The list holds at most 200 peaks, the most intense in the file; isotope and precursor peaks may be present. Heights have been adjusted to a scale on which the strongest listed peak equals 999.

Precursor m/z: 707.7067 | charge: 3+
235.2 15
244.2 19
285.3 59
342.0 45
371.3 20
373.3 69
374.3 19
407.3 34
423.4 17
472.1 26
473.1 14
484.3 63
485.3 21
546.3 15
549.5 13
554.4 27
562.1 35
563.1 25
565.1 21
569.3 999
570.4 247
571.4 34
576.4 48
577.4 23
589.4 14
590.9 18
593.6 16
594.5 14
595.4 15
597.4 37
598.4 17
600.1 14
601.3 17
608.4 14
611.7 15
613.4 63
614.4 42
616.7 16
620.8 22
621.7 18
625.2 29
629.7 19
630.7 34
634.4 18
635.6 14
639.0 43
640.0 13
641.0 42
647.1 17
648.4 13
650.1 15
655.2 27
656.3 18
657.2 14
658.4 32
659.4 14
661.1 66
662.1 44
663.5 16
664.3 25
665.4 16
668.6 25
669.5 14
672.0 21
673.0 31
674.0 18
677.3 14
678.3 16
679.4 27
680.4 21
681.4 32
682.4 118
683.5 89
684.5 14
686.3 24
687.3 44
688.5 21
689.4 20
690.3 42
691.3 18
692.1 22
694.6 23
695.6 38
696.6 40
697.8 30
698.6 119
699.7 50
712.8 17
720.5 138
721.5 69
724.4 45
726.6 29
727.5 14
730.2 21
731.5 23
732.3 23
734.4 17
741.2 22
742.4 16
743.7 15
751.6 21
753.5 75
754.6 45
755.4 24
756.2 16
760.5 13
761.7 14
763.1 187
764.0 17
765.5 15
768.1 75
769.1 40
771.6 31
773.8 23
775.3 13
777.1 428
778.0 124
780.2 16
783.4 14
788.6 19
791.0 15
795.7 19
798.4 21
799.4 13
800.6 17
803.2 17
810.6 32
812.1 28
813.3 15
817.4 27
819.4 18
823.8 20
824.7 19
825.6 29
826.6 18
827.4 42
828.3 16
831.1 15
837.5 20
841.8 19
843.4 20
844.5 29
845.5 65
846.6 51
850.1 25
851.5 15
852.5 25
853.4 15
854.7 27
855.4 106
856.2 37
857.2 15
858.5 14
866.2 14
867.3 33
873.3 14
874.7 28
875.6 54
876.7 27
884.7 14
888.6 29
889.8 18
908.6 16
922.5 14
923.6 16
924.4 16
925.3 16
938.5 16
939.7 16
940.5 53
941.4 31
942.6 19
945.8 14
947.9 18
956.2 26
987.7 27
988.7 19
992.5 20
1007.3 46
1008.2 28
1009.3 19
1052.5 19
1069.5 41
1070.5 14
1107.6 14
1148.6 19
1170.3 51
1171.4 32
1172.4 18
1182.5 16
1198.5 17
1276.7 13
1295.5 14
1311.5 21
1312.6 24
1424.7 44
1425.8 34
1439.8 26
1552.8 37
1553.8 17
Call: IKELLEQC[+57.0215]DFYLPVPTR - 0.99
Modifications: carbamidomethylation on C8
Theoretical neutral mass: 2120.0976 Da
Bond coverage: 10 of 16
Observed mass: 2120.098 Da
Order taken from the database: I1-K2, Q7-C8, D9-F10, P13-V14, P15-R17
Ion assignments: b3 (371.3) | y3 (373.3) | y3 13C (374.3) | b4 (484.3) | b4 13C (485.3) | y9 2+ (554.4) | y5 (569.3) | y5 13C (570.4) | b5 (597.4) | b5 13C (598.4) | y6 (682.4) | y11 2+ (698.6) | b11 2+ (720.5) | b6 (726.6) | b6 13C (727.5) | y12 2+ (763.1) | b12 2+ (777.1) | b7-NH3 (837.5) | y7 (845.5) | y15 2+ (940.5) | b11 (1439.8) | b12 (1552.8) | b12 13C (1553.8)

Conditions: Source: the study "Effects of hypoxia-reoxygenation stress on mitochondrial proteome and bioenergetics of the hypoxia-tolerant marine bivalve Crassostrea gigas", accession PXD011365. Species: Magallana gigas. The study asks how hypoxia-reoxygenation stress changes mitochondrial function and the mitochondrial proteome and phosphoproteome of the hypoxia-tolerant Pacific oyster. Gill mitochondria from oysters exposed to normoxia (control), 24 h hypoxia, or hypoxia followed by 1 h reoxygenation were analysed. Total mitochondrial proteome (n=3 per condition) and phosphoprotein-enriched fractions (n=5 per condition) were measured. Recorded for this sample: material: gill mitochondria; extract: phosphoprotein-enriched mitochondrial proteins. Protease for the digest: trypsin. Precursors were fragmented using CID. MS2 resolution: low (0.5 m/z tolerance).